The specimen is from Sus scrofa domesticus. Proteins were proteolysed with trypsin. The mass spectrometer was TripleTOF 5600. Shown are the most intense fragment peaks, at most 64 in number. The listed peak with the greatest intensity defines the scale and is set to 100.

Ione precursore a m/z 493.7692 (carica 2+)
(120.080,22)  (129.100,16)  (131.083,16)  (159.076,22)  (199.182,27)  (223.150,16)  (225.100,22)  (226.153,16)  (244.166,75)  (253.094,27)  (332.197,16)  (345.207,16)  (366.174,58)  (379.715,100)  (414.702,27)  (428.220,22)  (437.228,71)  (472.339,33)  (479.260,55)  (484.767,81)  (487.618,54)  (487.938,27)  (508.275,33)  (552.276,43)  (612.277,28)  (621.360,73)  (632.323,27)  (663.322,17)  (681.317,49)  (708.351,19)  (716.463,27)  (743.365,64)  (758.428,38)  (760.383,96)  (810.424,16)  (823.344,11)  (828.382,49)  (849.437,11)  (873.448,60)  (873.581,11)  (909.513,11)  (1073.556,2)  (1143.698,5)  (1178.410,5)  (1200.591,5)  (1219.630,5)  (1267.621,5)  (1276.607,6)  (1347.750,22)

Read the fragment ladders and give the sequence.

The uncharged mass of the precursor at m/z 493.7692 (2+) is 985.524 Da.

The y-ion series, read from the C-terminus, with a start of 19.018 (water plus a proton):
y2 244.166: +225.148 = tentatively K + P, order unknown
y3 345.207: +101.041 = T
y4 508.275: +163.068 = Y
y5 621.360: +113.085 = L/I
y6 758.428: +137.068 = H
y7 873.448: +115.020 = D
MH+ - last y ion: 113.08 = L/I

Beginning at a proton (1.007), read the b ions from the N-terminus:
b(n) 366.174: +365.167 = unidentified residues
b(n) 479.260: +113.086 = L/I
b(n) 743.365: +264.105 = tentatively T + Y, order unknown
The last b ion falls 225.16 short of MH+ minus water, which corresponds to tentatively K + P, order unknown

Partial sequence: LDHLYT[gap 225.148]. Leu and Ile weigh the same, so both are written L.

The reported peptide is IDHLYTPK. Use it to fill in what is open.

PK accounts for the 225.148 gap (calc. 225.148).
Total: 985.523 Da calculated, 985.524 Da from the precursor.

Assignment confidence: 0.99
Peak identities:
| m/z | ion |
|---|---|
| 379.715 | y6^2+ |
| 484.767 | p-H2O^2+ |
| 244.166 | y2 |
| 621.360 | y5 |
| 437.228 | y7^2+ |
| 743.365 | b6 |
| 873.448 | y7 |
| 366.174 | b3 |
| 479.260 | b4 |
| 758.428 | y6 |
| 508.275 | y4 |
| 253.094 | int. DH |
| 428.220 | y7-H2O^2+ |
| 226.153 | y2-H2O |
| 345.207 | y3 |